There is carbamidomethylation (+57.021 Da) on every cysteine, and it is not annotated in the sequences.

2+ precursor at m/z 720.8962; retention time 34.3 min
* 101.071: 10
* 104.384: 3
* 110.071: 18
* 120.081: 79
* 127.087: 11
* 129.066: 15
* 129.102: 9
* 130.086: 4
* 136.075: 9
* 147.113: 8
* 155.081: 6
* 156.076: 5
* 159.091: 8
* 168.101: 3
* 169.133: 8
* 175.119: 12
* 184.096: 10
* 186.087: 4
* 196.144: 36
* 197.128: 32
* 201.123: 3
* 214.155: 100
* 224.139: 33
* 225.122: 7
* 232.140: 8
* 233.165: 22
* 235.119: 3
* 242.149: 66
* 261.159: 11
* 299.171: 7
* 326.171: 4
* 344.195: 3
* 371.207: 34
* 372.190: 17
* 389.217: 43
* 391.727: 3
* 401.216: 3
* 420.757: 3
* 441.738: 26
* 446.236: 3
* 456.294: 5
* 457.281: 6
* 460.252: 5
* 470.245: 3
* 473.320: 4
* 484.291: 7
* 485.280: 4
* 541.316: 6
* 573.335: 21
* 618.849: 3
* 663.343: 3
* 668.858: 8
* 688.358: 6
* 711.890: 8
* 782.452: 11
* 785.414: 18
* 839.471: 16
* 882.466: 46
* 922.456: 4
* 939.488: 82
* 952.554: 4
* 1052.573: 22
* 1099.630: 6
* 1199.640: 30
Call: QIFIGPPDIK(+100.02)GR
P(correct): 0.99
Modified residues: succinylation on K10
Chemical formula: C66H105N17O19
Theoretical neutral mass: 1439.7773 Da
Bond coverage: 10 of 11
Protein match: Mitochondrial inner membrane m-AAA protease component AFG3L2 (Afg3l2, Q8JZQ2)
Protein positions: 471-482
Protein's organism: Mus musculus
Order not shown by the fragments: Q1-I2
What each peak is: {"175.119": "y(1)", "232.140": "y(2)", "460.252": "y(3)", "573.335": "y(4)", "688.358": "y(5)", "785.414": "y(6)", "882.466": "y(7)", "441.738": "y(7)^2+", "939.488": "y(8)", "470.245": "y(8)^2+", "1052.573": "y(9)", "1199.640": "y(10)", "242.149": "b(2)", "389.217": "b(3)", "922.456": "y(8)-17", "224.139": "b(2)-18", "225.122": "b(2)-17", "371.207": "b(3)-18", "372.190": "b(3)-17", "484.291": "b(4)-18", "541.316": "b(5)-18", "101.071": "a(1)", "214.155": "a(2)", "711.890": "parent-18^2+", "127.087": "internal-GP-28", "155.081": "internal-GP", "233.165": "internal-IF-28", "261.159": "internal-IF", "326.171": "internal-PDI", "120.081": "F immonium"}

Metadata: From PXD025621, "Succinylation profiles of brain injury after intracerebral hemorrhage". Organism of origin: Mus musculus. Recorded for this sample: strain: C57BL/6; material: brain tissue; treatment: sham (saline injection); time: 3 days after surgery; extract: succinyllysine-enriched peptides. For digestion, trypsin was used. Acquisition: HCD on Q Exactive HF.